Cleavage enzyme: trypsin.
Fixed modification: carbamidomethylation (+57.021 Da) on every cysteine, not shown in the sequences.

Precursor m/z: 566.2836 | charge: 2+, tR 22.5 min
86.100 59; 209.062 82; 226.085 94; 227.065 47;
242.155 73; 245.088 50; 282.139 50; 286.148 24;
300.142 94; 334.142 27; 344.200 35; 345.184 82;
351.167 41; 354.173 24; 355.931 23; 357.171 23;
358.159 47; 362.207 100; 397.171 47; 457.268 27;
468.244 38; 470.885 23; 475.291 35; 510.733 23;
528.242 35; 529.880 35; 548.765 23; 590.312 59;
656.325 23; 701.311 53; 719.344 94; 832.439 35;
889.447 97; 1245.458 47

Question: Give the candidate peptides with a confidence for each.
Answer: NQGIEDIQSK
Confidence: 99%

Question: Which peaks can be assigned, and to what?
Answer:
y3 362.21
y4 475.29
y5 590.31
y6 719.34
y7 832.44
y8 889.45
y4-H2O 457.27
b2-NH3 226.09
internal-IED 358.16

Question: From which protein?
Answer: ATP synthase gamma chain (atpG, P56082, Helicobacter pylori), residues 62 to 71.

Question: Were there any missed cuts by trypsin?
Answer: Missed sites: 0.

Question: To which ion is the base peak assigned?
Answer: m/z 362.207 is identified as y3, representing the last 3 residues (QSK), charge 1+.

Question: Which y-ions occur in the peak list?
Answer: y3, y4, y5, y6, y7 and y8.